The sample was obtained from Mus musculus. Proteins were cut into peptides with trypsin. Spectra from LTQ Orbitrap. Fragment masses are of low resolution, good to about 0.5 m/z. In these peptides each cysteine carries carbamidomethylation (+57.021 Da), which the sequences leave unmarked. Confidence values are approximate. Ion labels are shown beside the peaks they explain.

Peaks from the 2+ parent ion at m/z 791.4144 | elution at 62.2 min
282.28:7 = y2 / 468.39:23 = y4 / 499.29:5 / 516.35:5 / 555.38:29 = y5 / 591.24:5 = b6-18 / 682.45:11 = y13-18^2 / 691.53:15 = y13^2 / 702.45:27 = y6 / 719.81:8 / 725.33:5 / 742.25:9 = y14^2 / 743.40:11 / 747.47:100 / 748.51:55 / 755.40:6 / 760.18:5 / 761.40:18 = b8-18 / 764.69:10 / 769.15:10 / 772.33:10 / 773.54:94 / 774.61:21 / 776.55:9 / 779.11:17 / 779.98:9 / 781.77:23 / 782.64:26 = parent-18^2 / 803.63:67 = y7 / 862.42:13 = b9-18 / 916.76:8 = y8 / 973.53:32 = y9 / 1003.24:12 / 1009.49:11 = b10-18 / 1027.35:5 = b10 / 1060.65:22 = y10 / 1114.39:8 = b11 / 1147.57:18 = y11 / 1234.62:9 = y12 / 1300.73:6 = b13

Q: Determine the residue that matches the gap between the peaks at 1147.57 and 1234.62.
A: Delta = 87.05; match: serine (S) (residue mass 87.03).

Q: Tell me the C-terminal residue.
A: It is arginine (R).

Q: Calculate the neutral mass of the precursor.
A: Taking the proton mass 1.00728 off the m/z and then multiplying by 2 gives 1580.814 Da.

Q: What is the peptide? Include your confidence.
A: VTFSSSGITFSSVTR(+6.02)
Estimated confidence: near certain

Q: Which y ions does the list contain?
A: y2, y4, y5, y6, y7, y8, y9, y10, y11, y12, y13 and y14.

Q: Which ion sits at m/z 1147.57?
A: The peak at m/z 1147.57 comes from y11, that is, the last 11 residues (SSGITFSSVTR), charge 1+.